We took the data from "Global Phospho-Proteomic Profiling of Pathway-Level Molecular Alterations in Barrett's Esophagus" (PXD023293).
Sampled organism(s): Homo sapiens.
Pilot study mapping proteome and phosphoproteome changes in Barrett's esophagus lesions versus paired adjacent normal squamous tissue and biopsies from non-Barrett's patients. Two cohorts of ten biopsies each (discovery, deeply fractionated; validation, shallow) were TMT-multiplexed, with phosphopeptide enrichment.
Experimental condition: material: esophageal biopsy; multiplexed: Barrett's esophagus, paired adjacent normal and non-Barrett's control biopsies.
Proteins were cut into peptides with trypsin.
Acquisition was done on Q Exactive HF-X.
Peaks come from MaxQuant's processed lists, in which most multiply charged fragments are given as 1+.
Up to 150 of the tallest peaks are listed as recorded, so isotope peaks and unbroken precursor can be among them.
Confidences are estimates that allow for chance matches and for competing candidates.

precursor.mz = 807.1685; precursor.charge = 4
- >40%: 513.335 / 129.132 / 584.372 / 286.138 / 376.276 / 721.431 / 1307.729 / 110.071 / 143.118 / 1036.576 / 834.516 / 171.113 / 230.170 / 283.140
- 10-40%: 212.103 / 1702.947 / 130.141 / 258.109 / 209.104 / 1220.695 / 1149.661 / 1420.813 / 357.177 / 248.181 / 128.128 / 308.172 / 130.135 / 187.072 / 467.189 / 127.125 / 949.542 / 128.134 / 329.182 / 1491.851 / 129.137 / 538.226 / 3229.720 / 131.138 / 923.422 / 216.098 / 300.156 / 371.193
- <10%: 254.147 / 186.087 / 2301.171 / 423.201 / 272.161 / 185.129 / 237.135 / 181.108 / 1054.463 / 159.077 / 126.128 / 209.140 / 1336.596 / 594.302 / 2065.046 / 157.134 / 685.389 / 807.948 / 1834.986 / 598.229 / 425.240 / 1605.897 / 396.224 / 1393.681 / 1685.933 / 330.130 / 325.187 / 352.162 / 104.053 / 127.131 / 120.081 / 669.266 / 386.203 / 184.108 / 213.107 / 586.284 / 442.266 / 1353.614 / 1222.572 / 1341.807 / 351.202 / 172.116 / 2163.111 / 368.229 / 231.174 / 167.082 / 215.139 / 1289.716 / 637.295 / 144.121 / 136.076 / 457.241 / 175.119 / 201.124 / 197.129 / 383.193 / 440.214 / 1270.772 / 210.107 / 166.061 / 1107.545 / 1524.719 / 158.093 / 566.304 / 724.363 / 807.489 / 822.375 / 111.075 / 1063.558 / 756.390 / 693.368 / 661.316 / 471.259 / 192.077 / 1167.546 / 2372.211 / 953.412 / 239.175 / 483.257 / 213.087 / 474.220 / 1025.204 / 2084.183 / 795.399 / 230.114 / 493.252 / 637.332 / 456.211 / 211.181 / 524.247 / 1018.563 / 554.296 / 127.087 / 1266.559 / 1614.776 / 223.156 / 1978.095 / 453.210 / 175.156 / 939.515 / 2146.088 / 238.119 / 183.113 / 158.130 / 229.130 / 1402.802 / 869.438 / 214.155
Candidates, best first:
#1 VADALTNAVAHVDDMPNALSALSDLHAHK[TMT6plex] 0.99
Precursor error: -0.1 ppm | Explained intensity: 81% | Backbone bonds with an ion: 19 of 28 | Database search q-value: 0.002 | Residues whose order the peaks leave open: V1-A2, L5-A8, V9-H11, V12-M15
Ion assignments: 513.335 (y2), 129.132 (tag reporter), 584.372 (y3), 286.138 (b3), 376.276 (y1), 721.431 (y4), 1307.729 (y10), 110.071 (imm H), 143.118 (a2), 1036.576 (y7), 834.516 (y5), 171.113 (b2), 230.170 (tag ion), 283.140 (int(PNA)), 212.103 (int(PN)), 1702.947 (y14), 130.141 (tag reporter), 258.109 (int(ADA)), 209.104 (int(AH)), 1220.695 (y9), 1149.661 (y8), 1420.813 (y11), 357.177 (b4), 128.128 (tag reporter), 308.172 (int(VAH)), 130.135 (tag reporter), 187.072 (int(AD)), 467.189 (int(HVDD)), 127.125 (tag reporter), 949.542 (y6), 128.134 (tag reporter), 329.182 (a4), 1491.851 (y12), 129.137 (tag reporter), 131.138 (tag reporter), 216.098 (int(TN)), 300.156 (int(DAL)), 371.193 (int(ADAL)), 186.087 (int(NA)), 423.201 (int(AHVD)), 272.161 (int(ALS)), 185.129 (int(AL)), 237.135 (int(HV)), 181.108 (int(AH-CO)), 159.077 (int(SA)), 126.128 (tag reporter), 209.140 (int(HV-CO)), 157.134 (int(AL-CO)), 1605.897 (y13), 396.224 (int(PNAL)), 1685.933 (y14-NH3), 330.130 (int(VDD)), 352.162 (int(HVD)), 104.053 (imm M), 127.131 (tag reporter), 386.203 (int(TNAV)), 184.108 (int(PN-CO)), 213.107 (int(PN) 13C), 172.116 (b2 13C), 2163.111 (y18), 231.174 (tag ion 13C), 215.139 (int(LT)), 1289.716 (y10-H2O), 144.121 (a2 13C), 201.124 (int(LS)), 197.129 (int(LT-H2O)), 210.107 (int(AH) 13C), 158.093 (int(NA-CO)), 111.075 (imm H 13C), 1063.558 (b11), 756.390 (b8), 483.257 (int(PNALS)), 1018.563 (y7-H2O), 554.296 (int(PNALSA)), 453.210 (int(SDLH)), 2146.088 (y18-NH3), 183.113 (int(LS-H2O)), 1402.802 (y11-H2O)